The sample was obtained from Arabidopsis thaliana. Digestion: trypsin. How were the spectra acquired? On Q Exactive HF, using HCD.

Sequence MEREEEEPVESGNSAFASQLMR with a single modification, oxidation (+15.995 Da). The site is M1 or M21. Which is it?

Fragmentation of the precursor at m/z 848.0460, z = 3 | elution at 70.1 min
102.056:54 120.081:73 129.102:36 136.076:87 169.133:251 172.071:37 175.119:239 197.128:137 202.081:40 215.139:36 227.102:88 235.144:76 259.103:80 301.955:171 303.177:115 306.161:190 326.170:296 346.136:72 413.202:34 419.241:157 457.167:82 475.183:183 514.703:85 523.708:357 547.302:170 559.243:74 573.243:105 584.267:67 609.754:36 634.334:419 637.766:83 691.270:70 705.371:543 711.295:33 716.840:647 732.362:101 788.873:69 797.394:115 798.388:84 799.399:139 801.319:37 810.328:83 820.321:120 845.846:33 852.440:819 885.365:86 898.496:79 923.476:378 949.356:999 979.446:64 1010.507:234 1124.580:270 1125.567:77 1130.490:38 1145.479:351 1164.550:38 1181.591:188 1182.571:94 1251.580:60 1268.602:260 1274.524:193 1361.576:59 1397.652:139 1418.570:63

y(6) at 705.371, y(7) at 852.440 and b(7) at 949.356: consistent with M1, not with M21. M1 is the site: M(ox)EREEEEPVESGNSAFASQLMR.

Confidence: 99%
Annotation: immonium E = 102.056; immonium F = 120.081; int. PV-28 = 169.133; int. GN = 172.071; y(1) = 175.119; int. PV = 197.128; int. NS = 202.081; int. EP = 227.102; int. SGN = 259.103; y(2) = 306.161; int. EPV = 326.170; b(5)^2+ = 346.136; int. PVES = 413.202; y(3) = 419.241; b(7)^2+ = 475.183; b(8)-18^2+ = 514.703; b(8)^2+ = 523.708; y(4) = 547.302; b(9)^2+ = 573.243; int. PVESGN = 584.267; y(5) = 634.334; b(10)^2+ = 637.766; b(5) = 691.270; y(6) = 705.371; y(15)-17^2+ = 788.873; y(15)^2+ = 797.394; b(14)-18^2+ = 801.319; b(14)^2+ = 810.328; b(6) = 820.321; b(15)^2+ = 845.846; y(7) = 852.440; y(8) = 923.476; b(7) = 949.356; y(9) = 1010.507; b(9) = 1145.479; y(11)-17 = 1164.550; y(12)-17 = 1251.580; y(12) = 1268.602; b(10) = 1274.524; y(13) = 1397.652; b(12) = 1418.570